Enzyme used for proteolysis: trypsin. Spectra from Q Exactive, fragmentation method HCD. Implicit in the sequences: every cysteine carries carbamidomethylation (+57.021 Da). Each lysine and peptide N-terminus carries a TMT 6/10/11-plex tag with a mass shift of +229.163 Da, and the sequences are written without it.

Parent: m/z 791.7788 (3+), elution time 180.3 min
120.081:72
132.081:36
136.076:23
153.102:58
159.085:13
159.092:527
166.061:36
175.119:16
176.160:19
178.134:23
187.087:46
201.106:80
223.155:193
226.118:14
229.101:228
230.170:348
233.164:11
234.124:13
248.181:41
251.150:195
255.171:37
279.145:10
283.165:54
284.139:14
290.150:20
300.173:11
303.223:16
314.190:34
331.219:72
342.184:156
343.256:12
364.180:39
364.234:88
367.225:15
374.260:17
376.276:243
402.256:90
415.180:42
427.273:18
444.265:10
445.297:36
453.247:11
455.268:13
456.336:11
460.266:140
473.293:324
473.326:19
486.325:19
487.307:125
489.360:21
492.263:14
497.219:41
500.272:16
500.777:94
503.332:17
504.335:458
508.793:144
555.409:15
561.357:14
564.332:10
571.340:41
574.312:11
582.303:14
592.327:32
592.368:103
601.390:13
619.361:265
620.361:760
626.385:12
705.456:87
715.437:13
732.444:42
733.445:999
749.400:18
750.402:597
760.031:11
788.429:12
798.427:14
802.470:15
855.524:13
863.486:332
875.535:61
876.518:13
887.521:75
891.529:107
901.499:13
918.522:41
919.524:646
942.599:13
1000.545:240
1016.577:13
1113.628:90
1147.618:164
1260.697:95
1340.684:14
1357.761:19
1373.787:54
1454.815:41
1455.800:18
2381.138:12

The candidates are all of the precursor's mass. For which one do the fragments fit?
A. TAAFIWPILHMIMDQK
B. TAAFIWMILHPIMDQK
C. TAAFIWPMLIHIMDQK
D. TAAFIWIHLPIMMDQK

Candidate C. Count of matched b and y ions: 14 for A, 12 for B, 20 for C and 11 for D.

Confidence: 99%
Peak assignments: 376.28 [y1], 504.34 [y2], 619.36 [y3], 750.40 [y4], 863.49 [y5], 1000.55 [y6], 500.78 [y6++], 1113.63 [y7], 1357.76 [y9], 1454.82 [y10], 331.22 [b1], 402.26 [b2], 473.29 [b3], 620.36 [b4], 733.45 [b5], 919.52 [b6], 1016.58 [b7], 1147.62 [b8], 1260.70 [b9], 1373.79 [b10], 486.33 [y2-H2O], 487.31 [y2-NH3], 492.26 [y6-NH3++], 715.44 [b5-H2O], 303.22 [a1], 374.26 [a2], 445.30 [a3], 592.37 [a4], 891.53 [a6], 201.11 [int. PM-CO], 223.16 [int. IH-CO], 229.10 [int. PM], 251.15 [int. IH], 284.14 [int. WP], 290.15 [int. AAF], 300.17 [int. IW], 342.18 [int. PML], 364.23 [int. LIH], 415.18 [int. WPM], 455.27 [int. PMLI], 497.22 [int. HIMD], 592.33 [int. PMLIH], 120.08 [imm F], 159.09 [imm W], 230.17 [intact tag]